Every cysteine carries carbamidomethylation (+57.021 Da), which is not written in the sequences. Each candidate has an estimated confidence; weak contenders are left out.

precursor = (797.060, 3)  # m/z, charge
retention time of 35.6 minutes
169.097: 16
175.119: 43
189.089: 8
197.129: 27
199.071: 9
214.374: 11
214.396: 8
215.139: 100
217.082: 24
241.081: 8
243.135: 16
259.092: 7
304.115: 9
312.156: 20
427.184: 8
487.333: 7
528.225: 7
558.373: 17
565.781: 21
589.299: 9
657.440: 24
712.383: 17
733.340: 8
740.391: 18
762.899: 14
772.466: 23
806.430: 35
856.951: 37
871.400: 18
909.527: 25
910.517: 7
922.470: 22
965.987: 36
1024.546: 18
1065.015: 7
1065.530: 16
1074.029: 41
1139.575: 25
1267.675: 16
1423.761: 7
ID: EISESMTSTGVKDDHDVAALKR
Estimated probability: 99%
PTMs: none
Theoretical neutral mass: 2388.1591 Da
Cleavages seen: 16 of 21
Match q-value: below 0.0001
Protein match: Myosin motor domain-containing protein (DPMN_000729, A0A9D4MHX9)
Position in protein: 1815-1836
Species: Dreissena polymorpha
Precursor neutral mass: 2388.158 Da
Annotation: 215.139 [a_2], 175.119 [y_1], 1074.029 [y_20^2+], 856.951 [y_16^2+], 965.987 [y_18^2+], 806.430 [y_15^2+], 909.527 [y_8], 1139.575 [y_10], 217.082 [internal SE], 657.440 [y_6], 772.466 [y_7], 922.470 [y_17^2+], 312.156 [b_3-18], 1024.546 [y_9], 712.383 [y_13^2+], 558.373 [y_5], 243.135 [b_2], 1267.675 [y_11], 762.899 [y_14^2+], 199.071 [internal SE-18], 304.115 [internal SES], 189.089 [internal TS], 1065.015 [y_20-18^2+], 528.225 [b_5-18], 487.333 [y_4], 1423.761 [y_13]

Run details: Sampled organism(s): Dreissena polymorpha. Protease used: trypsin. The measurements were made on Q Exactive.